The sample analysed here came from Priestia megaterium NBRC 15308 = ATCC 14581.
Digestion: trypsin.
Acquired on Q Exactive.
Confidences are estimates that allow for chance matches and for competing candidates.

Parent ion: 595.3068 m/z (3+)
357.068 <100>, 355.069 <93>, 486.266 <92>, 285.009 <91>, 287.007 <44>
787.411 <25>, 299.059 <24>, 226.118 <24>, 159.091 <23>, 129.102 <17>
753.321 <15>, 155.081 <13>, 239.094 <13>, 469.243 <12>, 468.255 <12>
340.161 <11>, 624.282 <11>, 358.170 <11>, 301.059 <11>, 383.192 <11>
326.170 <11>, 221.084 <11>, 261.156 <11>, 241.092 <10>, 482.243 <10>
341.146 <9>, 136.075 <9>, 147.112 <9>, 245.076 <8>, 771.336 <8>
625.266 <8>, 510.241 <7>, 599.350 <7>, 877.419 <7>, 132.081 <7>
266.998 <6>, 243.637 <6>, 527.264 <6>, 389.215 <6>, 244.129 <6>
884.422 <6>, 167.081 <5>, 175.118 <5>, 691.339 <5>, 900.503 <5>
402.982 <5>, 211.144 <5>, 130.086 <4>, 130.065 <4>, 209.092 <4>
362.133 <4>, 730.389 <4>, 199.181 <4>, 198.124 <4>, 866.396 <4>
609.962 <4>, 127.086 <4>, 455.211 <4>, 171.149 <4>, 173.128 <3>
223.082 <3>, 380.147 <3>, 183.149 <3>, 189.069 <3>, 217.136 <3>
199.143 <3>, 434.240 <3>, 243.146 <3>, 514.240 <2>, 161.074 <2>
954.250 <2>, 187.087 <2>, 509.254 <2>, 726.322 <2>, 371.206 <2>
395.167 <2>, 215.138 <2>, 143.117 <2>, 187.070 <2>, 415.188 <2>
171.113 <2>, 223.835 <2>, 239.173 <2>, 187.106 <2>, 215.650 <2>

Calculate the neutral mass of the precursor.
The m/z less the proton mass (1.00728), all multiplied by 3, is 1782.899 Da.

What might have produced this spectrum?
1) QMGPLDELIGMLPGANK: 0.99

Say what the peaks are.
y(1) = 147.112; y(2) = 261.156; y(4) = 389.215; y(5) = 486.266; y(5)(2+) = 243.637; y(6) = 599.350; y(7) = 730.389; y(8) = 787.411; y(9) = 900.503; b(5) = 527.264; b(7) = 771.336; b(8) = 884.422; y(1)-H2O = 129.102; y(1)-NH3 = 130.086; y(2)-H2O = 243.146; y(2)-NH3 = 244.129; y(4)-H2O = 371.206; y(5)-NH3 = 469.243; b(5)-H2O = 509.254; b(5)-NH3 = 510.241; b(6)-H2O = 624.282; b(6)-NH3 = 625.266; b(7)-H2O = 753.321; internal-PGA = 226.118; internal-PLD = 326.170; internal-PGAN = 340.161; internal-GPLD = 383.192; internal-PLDE = 455.211
Apparently also in the isolation window: YDTVIDAMWEQWTK, 3+, precursor 595.94. Ions: b(3) = 380.147; y(3) = 434.240; y(5) = 691.339; y(6) = 877.419